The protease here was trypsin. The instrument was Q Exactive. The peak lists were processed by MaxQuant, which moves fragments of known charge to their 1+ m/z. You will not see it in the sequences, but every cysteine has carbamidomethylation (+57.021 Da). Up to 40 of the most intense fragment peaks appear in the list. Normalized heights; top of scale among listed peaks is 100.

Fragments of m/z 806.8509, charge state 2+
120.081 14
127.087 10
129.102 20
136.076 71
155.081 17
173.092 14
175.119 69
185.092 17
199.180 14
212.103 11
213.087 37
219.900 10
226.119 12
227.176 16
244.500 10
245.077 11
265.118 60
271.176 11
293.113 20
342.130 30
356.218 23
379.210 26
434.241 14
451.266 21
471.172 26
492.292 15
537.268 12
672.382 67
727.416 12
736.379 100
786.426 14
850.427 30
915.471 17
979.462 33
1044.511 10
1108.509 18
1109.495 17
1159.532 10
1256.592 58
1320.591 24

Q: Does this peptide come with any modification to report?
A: Yes, namely oxidation on M9.

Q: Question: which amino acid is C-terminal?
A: Residue: arginine (R).

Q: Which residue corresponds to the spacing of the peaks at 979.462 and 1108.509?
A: The gap amounts to 129.047; the matching residue is glutamate (E) at residue mass 129.043.

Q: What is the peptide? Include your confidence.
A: YEPDEENPM[Oxidation]LGFR
Conf.: 99%

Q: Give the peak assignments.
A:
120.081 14 immonium F
127.087 10 unknown
129.102 20 unknown
136.076 71 immonium Y
155.081 17 unknown
173.092 14 unknown
175.119 69 y1
185.092 17 PD-CO internal
199.180 14 unknown
212.103 11 NP internal
213.087 37 PD internal
219.900 10 unknown
226.119 12 unknown
227.176 16 unknown
244.500 10 unknown
245.077 11 DE internal
265.118 60 a2
271.176 11 unknown
293.113 20 b2
342.130 30 EPD internal
356.218 23 unknown
379.210 26 y3
434.241 14 unknown
451.266 21 unknown
471.172 26 EPDE internal
492.292 15 y4
537.268 12 unknown
672.382 67 y6-CH4SO
727.416 12 unknown
736.379 100 y6
786.426 14 y7-CH4SO
850.427 30 y7
915.471 17 y8-CH4SO
979.462 33 y8
1044.511 10 y9-CH4SO
1108.509 18 y9
1109.495 17 unknown
1159.532 10 y10-CH4SO
1256.592 58 y11-CH4SO
1320.591 24 y11